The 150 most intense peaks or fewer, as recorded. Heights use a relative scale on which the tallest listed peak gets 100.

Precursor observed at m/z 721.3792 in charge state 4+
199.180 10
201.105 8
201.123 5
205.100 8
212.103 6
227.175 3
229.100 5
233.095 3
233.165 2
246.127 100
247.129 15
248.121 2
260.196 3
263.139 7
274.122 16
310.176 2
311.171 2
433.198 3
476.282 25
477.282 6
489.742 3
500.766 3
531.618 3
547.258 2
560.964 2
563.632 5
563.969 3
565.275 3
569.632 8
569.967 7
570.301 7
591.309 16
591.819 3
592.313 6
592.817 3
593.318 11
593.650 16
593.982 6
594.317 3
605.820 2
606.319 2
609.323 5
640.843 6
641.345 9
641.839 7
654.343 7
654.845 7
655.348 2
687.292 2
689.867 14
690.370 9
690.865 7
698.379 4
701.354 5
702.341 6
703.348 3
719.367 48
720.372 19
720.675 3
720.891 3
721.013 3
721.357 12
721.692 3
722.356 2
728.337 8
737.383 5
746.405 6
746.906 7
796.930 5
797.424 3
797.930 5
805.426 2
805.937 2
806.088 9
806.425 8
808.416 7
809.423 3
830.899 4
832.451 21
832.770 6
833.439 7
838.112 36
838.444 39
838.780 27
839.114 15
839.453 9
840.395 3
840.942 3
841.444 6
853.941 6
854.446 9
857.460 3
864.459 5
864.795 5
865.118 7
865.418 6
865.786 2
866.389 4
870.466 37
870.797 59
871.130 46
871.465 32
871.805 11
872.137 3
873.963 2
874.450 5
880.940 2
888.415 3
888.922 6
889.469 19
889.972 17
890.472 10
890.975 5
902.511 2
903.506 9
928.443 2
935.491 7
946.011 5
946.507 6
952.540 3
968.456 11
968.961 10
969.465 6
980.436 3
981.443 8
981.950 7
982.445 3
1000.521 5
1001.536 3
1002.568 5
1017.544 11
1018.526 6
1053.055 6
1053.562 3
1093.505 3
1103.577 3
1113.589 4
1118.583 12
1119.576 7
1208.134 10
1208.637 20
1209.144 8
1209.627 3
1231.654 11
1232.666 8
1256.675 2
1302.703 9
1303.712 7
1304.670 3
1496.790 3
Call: C[Carbamidomethyl]IPPPNVTGSLHLGHALTNAIQDSLTR 0.99
Modifications: carbamidomethylation on C1
Intensity explained: 56%
Bonds covered: 16 of 26
Species: Homo sapiens
Neutral mass: 2881.488 Da
Labelled peaks:
int. VT 201.123
int. PN 212.103
a2 246.127
a2 iso1 247.129
b2 274.122
int. PNV 311.171
y4 476.282
y4 iso1 477.282
b5 565.275
y5 591.309
y5 iso1 592.313
y6-H2O 701.354
y6-NH3 702.341
y6-NH3 iso1 703.348
y6 719.367
y6 iso1 720.372
y15-NH3++ 796.930
y15-NH3++ iso1 797.424
y15-NH3++ iso2 797.930
y15++ 805.426
y7 832.451
y24+++ 838.112
y24+++ iso1 838.444
y24+++ iso2 838.780
y24+++ iso3 839.114
y25+++ 870.466
y25+++ iso1 870.797
y25+++ iso2 871.130
y25+++ iso3 871.465
y16++ 873.963
b17-NH3++ 874.450
y9-NH3 1000.521
y9 1017.544
y20++ 1053.055
y20++ iso1 1053.562
y10 1118.583
y23++ 1208.134
y23++ iso1 1208.637
y23++ iso2 1209.144
y11 1231.654
y11 iso1 1232.666
y24++ 1256.675
y12 1302.703
y12 iso1 1303.712
y14 1496.790

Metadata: Sample: Homo sapiens. Conditions of this sample: strain: LoVo. Fragmentation by HCD.